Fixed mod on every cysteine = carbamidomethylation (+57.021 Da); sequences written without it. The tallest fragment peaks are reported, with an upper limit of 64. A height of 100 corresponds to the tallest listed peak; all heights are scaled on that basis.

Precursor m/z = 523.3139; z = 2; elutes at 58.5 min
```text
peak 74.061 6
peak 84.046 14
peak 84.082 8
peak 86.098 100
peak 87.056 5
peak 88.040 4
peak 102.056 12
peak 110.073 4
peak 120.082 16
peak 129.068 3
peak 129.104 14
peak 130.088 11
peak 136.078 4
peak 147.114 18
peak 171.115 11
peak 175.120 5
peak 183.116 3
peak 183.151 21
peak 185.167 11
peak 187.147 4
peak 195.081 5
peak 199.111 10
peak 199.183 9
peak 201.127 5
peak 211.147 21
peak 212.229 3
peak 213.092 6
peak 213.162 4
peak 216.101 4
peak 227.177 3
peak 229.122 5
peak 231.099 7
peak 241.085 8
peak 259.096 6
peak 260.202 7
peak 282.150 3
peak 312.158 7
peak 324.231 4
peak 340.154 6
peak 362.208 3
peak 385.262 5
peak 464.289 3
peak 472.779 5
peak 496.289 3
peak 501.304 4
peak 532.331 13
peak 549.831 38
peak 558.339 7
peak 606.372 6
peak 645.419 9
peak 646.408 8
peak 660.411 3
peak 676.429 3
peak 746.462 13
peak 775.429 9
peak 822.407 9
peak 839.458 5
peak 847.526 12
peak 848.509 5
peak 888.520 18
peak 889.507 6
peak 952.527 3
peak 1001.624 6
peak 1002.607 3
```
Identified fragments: 175.120 [y1 +R]; 385.262 [y3 +PI]; 532.331 [y4 +F]; 645.419 [y5 +I]; 746.462 [y6 +T]; 847.526 [y7 +T]; 472.779 [y8²⁺ +P]; 199.111 [b2 +TP]; 282.150 [b3-H2O]; 496.289 [b5-H2O]; 74.061 [a1]; 171.115 [a2]; 86.098 [L/I immonium]; 120.082 [F immonium]
Top candidate: TPTTIFPIR (very high, 98%)
Mods: none; Precursor mass error: +15.7 ppm; Share of listed intensity explained: 36%; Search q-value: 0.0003; Protein match: THO complex subunit 6 (THOC6, Q86W42); Cleavage: one end was not made by the enzyme; Order not fixed by the main ion series: P7-I8

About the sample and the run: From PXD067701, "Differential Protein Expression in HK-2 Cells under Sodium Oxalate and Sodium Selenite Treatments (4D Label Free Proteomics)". The sample was prepared from Homo sapiens. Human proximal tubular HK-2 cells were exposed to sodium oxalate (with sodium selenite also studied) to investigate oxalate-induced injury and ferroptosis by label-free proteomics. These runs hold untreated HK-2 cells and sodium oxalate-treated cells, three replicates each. Enzymatic digestion was performed using trypsin. Spectra were acquired by HCD fragmentation; the instrument was Q Exactive.